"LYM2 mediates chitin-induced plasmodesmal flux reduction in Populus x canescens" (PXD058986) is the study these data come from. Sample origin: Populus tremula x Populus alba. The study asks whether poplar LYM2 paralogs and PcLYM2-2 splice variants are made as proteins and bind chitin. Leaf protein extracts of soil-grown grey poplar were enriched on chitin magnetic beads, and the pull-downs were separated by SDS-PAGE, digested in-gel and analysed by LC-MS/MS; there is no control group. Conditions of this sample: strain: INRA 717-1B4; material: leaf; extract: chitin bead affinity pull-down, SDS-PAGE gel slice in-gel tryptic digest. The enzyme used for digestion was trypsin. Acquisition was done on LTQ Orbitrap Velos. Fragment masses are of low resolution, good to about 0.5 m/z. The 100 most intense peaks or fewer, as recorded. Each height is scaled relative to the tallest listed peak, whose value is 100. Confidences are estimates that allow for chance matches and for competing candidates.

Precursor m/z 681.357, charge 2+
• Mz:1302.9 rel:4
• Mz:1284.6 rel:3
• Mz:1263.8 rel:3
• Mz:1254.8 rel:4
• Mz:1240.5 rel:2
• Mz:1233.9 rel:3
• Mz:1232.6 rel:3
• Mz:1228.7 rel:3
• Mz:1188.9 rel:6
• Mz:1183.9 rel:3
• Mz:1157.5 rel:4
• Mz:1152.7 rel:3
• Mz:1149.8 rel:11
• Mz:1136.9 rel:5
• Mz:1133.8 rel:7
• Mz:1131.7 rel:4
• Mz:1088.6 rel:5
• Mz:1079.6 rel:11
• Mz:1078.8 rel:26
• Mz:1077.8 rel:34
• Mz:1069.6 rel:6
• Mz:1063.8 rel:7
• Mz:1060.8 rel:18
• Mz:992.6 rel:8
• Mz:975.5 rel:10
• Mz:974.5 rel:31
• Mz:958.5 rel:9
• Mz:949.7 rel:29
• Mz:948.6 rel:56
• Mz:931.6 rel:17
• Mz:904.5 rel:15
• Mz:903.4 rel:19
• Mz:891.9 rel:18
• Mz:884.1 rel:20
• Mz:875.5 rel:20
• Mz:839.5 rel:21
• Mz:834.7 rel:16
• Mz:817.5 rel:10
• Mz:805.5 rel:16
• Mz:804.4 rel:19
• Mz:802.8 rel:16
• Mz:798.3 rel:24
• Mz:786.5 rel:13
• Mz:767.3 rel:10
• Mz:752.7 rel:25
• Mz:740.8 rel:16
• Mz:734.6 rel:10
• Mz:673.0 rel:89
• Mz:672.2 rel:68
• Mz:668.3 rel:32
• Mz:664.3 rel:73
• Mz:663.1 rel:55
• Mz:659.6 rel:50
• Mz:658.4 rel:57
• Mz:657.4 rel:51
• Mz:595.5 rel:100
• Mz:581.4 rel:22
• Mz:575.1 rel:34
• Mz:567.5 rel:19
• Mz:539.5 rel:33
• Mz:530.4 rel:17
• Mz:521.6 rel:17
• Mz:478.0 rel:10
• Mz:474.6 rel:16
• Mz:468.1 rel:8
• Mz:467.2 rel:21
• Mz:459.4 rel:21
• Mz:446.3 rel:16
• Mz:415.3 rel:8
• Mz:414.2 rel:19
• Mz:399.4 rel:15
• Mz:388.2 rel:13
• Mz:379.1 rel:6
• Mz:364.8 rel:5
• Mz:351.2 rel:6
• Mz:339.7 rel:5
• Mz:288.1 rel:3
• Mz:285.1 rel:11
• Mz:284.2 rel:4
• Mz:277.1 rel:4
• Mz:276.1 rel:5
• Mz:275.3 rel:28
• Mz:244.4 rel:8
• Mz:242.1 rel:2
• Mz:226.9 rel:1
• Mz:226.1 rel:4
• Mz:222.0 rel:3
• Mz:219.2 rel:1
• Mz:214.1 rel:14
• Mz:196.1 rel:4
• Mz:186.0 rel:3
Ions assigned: b2-H2O = 196.1 | b2 = 214.1 | y2 = 275.3 | b3 = 285.1 | b4 = 414.2 | y4 = 459.4 | y9++ = 539.5 | y10++ = 575.1 | b6 = 657.4 | precursor-H2O++ = 672.2 | b7-H2O = 786.5 | b7 = 804.4 | y7 = 834.7 | a8 = 875.5 | b8 = 903.4 | y8 = 948.6 | y8 iso1 = 949.7 | b9 = 974.5 | b9 iso1 = 975.5 | b10-H2O = 1069.6 | y9 = 1077.8 | y9 iso1 = 1078.8 | y10-NH3 = 1131.7
Peptide: [Formyl]-ANAENEFVALKK
Reliability: 90%
Modified residues: formylation on the N-terminus; Calculated monoisotopic mass: 1360.6987 Da; Explained intensity: 35%; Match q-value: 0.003; Order not fixed by the main ion series: A1-N2